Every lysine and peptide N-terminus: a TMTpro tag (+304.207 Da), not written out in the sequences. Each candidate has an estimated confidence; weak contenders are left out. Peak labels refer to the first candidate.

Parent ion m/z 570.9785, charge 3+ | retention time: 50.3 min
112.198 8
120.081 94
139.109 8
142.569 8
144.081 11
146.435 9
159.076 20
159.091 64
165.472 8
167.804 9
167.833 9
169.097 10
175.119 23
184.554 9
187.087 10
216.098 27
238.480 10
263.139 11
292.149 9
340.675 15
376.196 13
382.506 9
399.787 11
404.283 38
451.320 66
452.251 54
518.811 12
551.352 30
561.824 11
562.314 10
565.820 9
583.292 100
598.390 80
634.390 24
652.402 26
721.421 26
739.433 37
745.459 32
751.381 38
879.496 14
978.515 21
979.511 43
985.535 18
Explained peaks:
m/z 451.320: y1 +K
m/z 598.390: y2 +F
m/z 745.459: y3 +F
m/z 452.251: b1 +M[Oxidation]
m/z 583.292: b2 +M
m/z 751.381: b4 +PA
m/z 159.076: AS internal
m/z 169.097: PA internal
m/z 216.098: SQ internal
m/z 120.081: immonium F
ID: M[Oxidation]MPASQFFK
Confidence: confident, 98%
Lower-ranked matches: none close
Elemental formula: C66[13C]14H125N13[15N]4O19S2 | Calculated monoisotopic mass: 1709.9130 Da | Explained intensity: 48% | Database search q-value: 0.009 | Protein's organism: Mus musculus | Measured neutral mass: 1709.914 Da | Order not fixed by the main ion series: P3-A4, S5-Q6

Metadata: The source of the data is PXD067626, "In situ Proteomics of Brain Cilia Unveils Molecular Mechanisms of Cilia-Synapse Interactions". The sample was taken from Mus musculus. Sample conditions: extract: streptavidin-enriched biotinylated proteins; fraction: fraction 2. Peptides were generated by digestion with trypsin. The technique used to fragment the peptides was HCD.